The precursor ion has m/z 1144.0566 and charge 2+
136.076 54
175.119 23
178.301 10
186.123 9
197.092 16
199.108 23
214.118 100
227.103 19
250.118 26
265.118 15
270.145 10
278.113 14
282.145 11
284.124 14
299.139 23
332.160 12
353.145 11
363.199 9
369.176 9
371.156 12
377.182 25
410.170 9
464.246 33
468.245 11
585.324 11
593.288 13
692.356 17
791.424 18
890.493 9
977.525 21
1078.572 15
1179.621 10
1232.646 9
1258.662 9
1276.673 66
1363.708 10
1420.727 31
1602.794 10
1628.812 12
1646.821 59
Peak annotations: imm Y = 136.076, y1 = 175.119, a2 = 186.123, b2-NH3 = 197.092, int(TP) = 199.108, b2 = 214.118, int(PE) = 227.103, int(NY-CO) = 250.118, int(YT) = 265.118, int(NY) = 278.113, int(PEG) = 284.124, y3 = 363.199, int(PEGS) = 371.156, b3 = 377.182, y4 = 464.246, int(PTTSVV) = 585.324, y5 = 593.288, y6 = 692.356, y7 = 791.424, y8 = 890.493, y9 = 977.525, y10 = 1078.572, y11 = 1179.621, y12-H2O = 1258.662, y12 = 1276.673, y13 = 1363.708, y14 = 1420.727, y16-H2O = 1628.812, y16 = 1646.821
Candidate peptides:
* VNYYTPEGSPTTSVVVETSTR 99%
Modified residues: none; Calculated monoisotopic mass: 2286.1016 Da; Explained intensity: 85%; Bond coverage: 16 of 20; Source protein: Laminin subunit alpha (O3P69_010835, A0AAW0TGI6); Measured neutral mass: 2286.099 Da; Cleavage: one end was not made by the enzyme; Residues whose order the peaks leave open: V1-N2, Y4-T5, P6-E7, S19-T20

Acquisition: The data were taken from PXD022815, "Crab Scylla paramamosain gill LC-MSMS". Species: Scylla paramamosain. Proteins were digested with trypsin. For these measurements the instrument was Orbitrap Fusion Lumos and fragmentation was done by HCD.